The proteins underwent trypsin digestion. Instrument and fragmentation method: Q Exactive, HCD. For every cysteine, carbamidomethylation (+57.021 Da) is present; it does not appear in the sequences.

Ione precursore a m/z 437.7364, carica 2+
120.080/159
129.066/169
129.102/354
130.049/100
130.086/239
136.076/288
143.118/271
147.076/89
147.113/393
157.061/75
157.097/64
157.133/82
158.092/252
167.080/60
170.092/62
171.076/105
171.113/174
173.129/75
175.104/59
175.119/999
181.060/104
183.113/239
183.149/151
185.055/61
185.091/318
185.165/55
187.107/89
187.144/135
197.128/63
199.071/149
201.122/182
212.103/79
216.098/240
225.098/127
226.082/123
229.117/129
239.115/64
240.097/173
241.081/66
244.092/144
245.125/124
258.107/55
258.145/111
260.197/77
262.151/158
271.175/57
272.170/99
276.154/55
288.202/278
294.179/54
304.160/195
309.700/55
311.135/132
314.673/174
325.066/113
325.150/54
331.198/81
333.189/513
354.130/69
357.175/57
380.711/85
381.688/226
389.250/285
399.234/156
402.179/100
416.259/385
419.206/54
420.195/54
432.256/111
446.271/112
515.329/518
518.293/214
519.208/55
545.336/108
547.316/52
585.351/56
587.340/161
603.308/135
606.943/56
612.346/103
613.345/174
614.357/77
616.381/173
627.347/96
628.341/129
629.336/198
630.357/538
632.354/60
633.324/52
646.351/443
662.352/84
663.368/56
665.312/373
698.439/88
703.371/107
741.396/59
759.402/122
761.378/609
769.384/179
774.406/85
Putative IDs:
  LDQETLR [90%]
  LDQETIR [5%]
Mods: none
Formula: C36H63N11O14
Calculated monoisotopic mass: 873.4556 Da
Bonds covered: 6 of 6
Neutral mass: 873.458 Da
Residues the ladder does not order: none
Explained peaks, assuming the first:
mz,ion
175.12,y1
288.20,y2
389.25,y3
518.29,y4
646.35,y5
761.38,y6
229.12,b2
357.18,b3
158.09,y1-NH3
271.18,y2-NH3
628.34,y5-H2O
314.67,y5-H2O(2+)
201.12,a2
Probably co-isolated: NEDVQLR, charge 2, m/z 437.22; its peaks: b2 244.09, y3 416.26, y4 515.33, y5 630.36, y6 759.40